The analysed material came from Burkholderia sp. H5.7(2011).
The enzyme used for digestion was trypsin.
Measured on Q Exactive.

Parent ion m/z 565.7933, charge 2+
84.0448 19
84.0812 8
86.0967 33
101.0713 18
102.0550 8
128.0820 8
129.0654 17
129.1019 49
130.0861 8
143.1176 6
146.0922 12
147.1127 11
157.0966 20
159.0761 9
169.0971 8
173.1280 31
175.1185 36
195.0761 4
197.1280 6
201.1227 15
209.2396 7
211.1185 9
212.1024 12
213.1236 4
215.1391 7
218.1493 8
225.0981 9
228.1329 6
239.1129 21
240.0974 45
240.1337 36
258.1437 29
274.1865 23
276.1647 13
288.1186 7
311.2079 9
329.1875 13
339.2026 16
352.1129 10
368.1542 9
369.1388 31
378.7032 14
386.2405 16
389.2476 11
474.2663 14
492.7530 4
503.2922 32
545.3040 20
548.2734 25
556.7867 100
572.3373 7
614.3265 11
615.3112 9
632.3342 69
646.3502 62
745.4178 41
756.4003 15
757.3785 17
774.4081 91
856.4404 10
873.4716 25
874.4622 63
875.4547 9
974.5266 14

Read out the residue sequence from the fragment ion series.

Precursor m/z = 565.7933, charge = 2+, neutral mass = 1129.572 Da.

y-ion series, C-terminus onward, starting at 19.018 (water plus a proton):
y1 175.1185: +156.1007 = R
y2 276.1647: +101.0462 = T
y3 389.2476: +113.0829 = L/I
y4 503.2922: +114.0446 = N
y5 632.3342: +129.0420 = E
y6 745.4178: +113.0836 = L/I
y7 874.4622: +129.0444 = E
From the end of the y ladder to the whole peptide (MH+): 256.12 = tentatively Q + Q

Combined: (256.12 Da)ELENLTR. These steps give only the mass of each gap. Read L as L or I.

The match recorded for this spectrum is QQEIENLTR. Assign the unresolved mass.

256.12 = QQ (calculated 256.117)
Its calculated mass is 1129.573 Da, and the precursor gives 1129.572.

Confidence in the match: 99%
Identified fragments: 556.7867 -> precursor-H2O++, 632.3342 -> y5, 874.4622 -> y7, 240.0974 -> b2-NH3, 745.4178 -> y6, 175.1185 -> y1, 86.0967 -> Imm-L/I, 503.2922 -> y4, 369.1388 -> b3-NH3, 239.1129 -> b2-H2O, 84.0448 -> Imm-E-H2O, 101.0713 -> a1, 276.1647 -> y2, 614.3265 -> y5-H2O, 389.2476 -> y3, 615.3112 -> y5-NH3, 368.1542 -> b3-H2O, 102.0550 -> Imm-E, 215.1391 -> int LT, 197.1280 -> int LT-H2O, 228.1329 -> int NL, 492.7530 -> y8-H2O++